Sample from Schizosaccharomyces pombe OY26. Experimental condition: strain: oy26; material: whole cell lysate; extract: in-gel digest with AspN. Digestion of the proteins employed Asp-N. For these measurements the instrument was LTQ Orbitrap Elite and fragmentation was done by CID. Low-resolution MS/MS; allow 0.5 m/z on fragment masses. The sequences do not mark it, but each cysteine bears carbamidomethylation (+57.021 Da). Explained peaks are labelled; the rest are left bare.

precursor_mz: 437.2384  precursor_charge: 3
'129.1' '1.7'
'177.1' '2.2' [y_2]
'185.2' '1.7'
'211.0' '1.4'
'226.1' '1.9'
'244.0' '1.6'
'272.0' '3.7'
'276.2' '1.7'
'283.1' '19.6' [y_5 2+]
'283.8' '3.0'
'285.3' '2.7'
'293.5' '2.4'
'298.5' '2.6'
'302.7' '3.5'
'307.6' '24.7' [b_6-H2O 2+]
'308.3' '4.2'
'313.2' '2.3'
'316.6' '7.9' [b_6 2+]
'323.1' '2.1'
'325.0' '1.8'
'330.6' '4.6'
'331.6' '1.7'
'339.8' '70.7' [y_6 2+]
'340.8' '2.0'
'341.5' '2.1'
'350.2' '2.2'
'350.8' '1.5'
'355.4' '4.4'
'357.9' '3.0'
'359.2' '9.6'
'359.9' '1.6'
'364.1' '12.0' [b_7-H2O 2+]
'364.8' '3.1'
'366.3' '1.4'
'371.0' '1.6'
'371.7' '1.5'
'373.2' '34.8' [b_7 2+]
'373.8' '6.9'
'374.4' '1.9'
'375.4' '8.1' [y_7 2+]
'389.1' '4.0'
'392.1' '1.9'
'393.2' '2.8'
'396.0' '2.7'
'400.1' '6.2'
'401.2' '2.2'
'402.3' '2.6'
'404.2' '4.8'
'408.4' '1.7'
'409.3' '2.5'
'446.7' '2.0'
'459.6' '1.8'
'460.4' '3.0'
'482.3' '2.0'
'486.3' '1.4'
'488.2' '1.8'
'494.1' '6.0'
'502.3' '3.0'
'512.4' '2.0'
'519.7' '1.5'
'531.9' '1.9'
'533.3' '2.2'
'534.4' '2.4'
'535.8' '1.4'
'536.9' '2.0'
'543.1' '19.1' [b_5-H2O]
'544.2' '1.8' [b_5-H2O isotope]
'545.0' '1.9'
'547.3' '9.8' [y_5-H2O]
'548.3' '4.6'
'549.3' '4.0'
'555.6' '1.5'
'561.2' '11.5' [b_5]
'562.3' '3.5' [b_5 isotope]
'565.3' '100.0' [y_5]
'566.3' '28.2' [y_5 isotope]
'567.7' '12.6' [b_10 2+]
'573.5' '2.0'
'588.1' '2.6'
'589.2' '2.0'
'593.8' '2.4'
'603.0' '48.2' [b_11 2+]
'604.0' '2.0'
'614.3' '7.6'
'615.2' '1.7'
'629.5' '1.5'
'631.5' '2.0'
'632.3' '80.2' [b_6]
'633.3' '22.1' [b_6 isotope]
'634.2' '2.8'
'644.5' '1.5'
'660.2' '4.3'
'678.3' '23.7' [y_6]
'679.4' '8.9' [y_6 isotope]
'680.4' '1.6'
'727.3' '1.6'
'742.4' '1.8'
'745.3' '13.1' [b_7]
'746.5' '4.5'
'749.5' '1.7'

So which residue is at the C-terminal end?
S (serine).

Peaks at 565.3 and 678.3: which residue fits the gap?
Gap 113.0: leucine or isoleucine (L/I), residue mass 113.1.

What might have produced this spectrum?
DKSETAIFKIAS
Chance of being right: 0.99

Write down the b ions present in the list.
b5, b6, b7, b10 and b11.

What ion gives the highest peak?
Ion y_5 is the peak at m/z 565.3: the last 5 residues (FKIAS), charge 1+.

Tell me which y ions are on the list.
y2, y5, y6 and y7.